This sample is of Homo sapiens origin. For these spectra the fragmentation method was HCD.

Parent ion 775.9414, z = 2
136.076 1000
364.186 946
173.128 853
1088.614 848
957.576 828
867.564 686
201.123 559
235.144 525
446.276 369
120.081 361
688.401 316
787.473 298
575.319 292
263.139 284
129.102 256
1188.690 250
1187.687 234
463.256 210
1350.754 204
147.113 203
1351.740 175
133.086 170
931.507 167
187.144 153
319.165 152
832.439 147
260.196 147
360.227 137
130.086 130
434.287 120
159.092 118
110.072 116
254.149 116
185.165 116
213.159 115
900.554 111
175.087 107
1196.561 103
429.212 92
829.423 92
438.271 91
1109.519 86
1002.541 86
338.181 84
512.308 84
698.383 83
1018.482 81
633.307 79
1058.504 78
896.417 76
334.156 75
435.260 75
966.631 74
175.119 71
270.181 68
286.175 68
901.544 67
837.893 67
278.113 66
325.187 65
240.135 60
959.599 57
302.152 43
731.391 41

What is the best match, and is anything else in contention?
SIYVMGLVLEWIK
Probability correct: 90%
Other contenders: none found

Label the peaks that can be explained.
y1-18 129.102; y1-17 130.086; immonium Y 136.076; y1 147.113; immonium W 159.092; a2 173.128; int. LV-28 185.165; b2 201.123; int. LV 213.159; int. YV-28 235.144; y2 260.196; int. YV 263.139; int. GLV 270.181; int. MGL 302.152; b3 364.186; int. LEW 429.212; a4 435.260; y3 446.276; b4 463.256; y4 575.319; b6-18 633.307; y5 688.401; y6 787.473; y7 900.554; y8 957.576; y9 1088.614; y10 1187.687; y10 iso1 1188.690; y11 1350.754

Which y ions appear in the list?
y1, y2, y3, y4, y5, y6, y7, y8, y9, y10 and y11.

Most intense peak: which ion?
The ion immonium Y accounts for m/z 136.076: the immonium ion of tyrosine.

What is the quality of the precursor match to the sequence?
Since the calculated m/z is 775.9362, the error works out to +6.7 ppm.